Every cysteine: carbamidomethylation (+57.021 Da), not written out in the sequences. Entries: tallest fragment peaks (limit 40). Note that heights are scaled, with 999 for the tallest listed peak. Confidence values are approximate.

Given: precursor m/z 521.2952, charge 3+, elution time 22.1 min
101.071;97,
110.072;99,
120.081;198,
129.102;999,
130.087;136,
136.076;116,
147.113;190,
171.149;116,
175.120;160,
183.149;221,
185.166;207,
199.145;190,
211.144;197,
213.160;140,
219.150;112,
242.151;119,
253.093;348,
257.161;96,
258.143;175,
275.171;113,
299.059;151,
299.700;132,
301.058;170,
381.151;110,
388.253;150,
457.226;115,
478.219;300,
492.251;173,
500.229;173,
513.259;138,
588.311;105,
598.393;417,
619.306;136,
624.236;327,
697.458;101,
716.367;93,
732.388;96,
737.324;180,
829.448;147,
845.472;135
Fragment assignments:
147.11	y_1
275.17	y_2
388.25	y_3
598.39	y_5
299.70	y_5++
697.46	y_6
253.09	b_2
381.15	b_3
624.24	b_5
737.32	b_6
129.10	y_1-H2O
130.09	y_1-NH3
257.16	y_2-H2O
258.14	y_2-NH3
101.07	imm Q
110.07	imm H
Leading candidate: DHQNEIKVPILQK - 99%
Formula: C69H116N20O21
Monoisotopic mass: 1560.8624 Da
Matched intensity: 50%
Bonds covered: 9 of 12
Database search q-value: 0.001
Protein: Uncharacterized protein (H312_01427, A0A059F1T9)
Protein positions: 203-215
Organism: Anncaliia algerae
Measured neutral mass: 1560.864 Da

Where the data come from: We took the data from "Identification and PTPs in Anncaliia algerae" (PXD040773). Sample organism: Anncaliia algerae. The study sought new polar tube proteins of the microsporidian Anncaliia algerae. Polar tubes were purified from germinated spores, and their proteins were extracted in three ways (total extract, SDS extract, and sequential SDS then DTT extract) and identified by LC-MS/MS. The sample: material: purified polar tubes from germinated spores; extract: 2.5% SDS extract. Protease used: trypsin. Instrument: Q Exactive HF, HCD.